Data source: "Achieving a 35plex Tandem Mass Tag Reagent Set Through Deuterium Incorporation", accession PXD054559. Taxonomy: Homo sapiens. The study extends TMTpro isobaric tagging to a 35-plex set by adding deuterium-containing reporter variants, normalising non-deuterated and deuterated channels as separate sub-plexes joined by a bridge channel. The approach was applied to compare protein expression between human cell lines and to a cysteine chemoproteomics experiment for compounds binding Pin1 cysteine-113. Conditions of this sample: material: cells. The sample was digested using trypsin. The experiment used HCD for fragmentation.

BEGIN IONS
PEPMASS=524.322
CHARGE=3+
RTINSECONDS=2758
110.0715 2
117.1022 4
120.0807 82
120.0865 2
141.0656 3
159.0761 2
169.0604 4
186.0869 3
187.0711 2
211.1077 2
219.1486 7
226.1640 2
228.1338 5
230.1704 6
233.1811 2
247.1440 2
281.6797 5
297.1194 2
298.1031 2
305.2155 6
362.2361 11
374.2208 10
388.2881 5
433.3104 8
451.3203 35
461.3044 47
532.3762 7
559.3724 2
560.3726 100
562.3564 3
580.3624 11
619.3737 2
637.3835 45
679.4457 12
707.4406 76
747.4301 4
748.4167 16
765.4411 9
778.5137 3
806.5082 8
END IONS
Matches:
1) (tmtpro)-GVVFVQGEK(tmtpro) | 0.99
Modified residues: a TMTpro tag on the N-terminus and a TMTpro tag on K9 | Chemical formula: C60[13C]14H121N13[15N]4O19 | Monoisotopic mass: 1569.9376 Da | Cleavages seen: 8 of 8 | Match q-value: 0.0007 | Measured neutral mass: 1569.944 Da
Interpreted peaks: 120.0807 [imm F]; 159.0761 [internal GE-CO]; 169.0604 [internal GE-H2O]; 186.0869 [internal QG]; 187.0711 [internal GE]; 219.1486 [internal VF-CO]; 226.1640 [y1^2]; 228.1338 [internal VQ]; 247.1440 [internal VF]; 281.6797 [y2-H2O^2]; 305.2155 [tag ion]; 362.2361 [b1]; 374.2208 [y4-H2O^2]; 433.3104 [a2]; 451.3203 [y1]; 461.3044 [b2]; 532.3762 [a3]; 560.3726 [b3]; 562.3564 [y2-H2O]; 580.3624 [y2]; 619.3737 [y3-H2O]; 637.3835 [y3]; 679.4457 [a4]; 707.4406 [b4]; 747.4301 [y4-H2O]; 748.4167 [y4-NH3]; 765.4411 [y4]; 778.5137 [a5]; 806.5082 [b5]